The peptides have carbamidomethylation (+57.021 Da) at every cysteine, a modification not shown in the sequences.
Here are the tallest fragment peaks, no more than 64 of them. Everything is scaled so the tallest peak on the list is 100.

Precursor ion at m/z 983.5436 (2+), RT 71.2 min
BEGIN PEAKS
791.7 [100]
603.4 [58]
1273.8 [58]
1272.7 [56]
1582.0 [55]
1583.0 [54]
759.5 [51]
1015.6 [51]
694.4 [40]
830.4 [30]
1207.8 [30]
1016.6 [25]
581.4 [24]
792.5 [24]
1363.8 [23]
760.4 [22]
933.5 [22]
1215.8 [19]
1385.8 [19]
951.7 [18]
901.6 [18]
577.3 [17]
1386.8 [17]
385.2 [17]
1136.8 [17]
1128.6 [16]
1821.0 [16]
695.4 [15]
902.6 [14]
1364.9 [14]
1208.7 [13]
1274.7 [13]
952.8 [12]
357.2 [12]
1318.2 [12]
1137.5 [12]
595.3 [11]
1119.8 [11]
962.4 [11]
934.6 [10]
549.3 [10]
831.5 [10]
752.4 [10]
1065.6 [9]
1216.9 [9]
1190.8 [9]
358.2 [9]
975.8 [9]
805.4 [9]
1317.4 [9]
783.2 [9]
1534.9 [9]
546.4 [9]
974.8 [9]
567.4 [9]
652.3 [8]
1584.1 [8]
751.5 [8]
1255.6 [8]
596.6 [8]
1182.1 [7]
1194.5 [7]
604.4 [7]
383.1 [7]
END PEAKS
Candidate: AVDVPVIGSLNAAGVGNWVK [0.99]
Mods: none | Calculated monoisotopic mass: 1965.0684 Da | Cleavages seen: 12 of 19 | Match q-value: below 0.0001 | Protein: Dihydroorotate dehydrogenase 2 (H641_03812, U1FC64) | Location: 102-121 | Measured neutral mass: 1965.073 Da | Residues whose order the peaks leave open: A1-V4, P5-V6, G14-V15, W18-K20
Marked peaks: 357.2: a4; 385.2: b4; 546.4: y4; 581.4: b6; 603.4: y5; 604.4: y5 isotope; 694.4: b7; 695.4: b7 isotope; 751.5: b8; 759.5: y7; 760.4: y7 isotope; 791.7: y16 2+; 830.4: y8; 831.5: y8 isotope; 901.6: y9; 933.5: b10-H2O; 934.6: b10-H2O isotope; 951.7: b10; 952.8: b10 isotope; 974.8: precursor-H2O 2+; 1015.6: y10; 1016.6: y10 isotope; 1065.6: b11; 1128.6: y11; 1136.8: b12; 1190.8: b13-NH3; 1207.8: b13; 1208.7: b13 isotope; 1215.8: y12; 1216.9: y12 isotope; 1255.6: y13-NH3; 1272.7: y13; 1363.8: b15; 1364.9: b15 isotope; 1385.8: y14; 1386.8: y14 isotope; 1534.9: b17; 1582.0: y16; 1583.0: y16 isotope

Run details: In terms of species, the sample is from Cutibacterium granulosum DSM 20700. Proteins were subjected to digestion with trypsin. Note that the data were acquired on Orbitrap Fusion Lumos with CID fragmentation. Fragment tolerance: 0.5 m/z.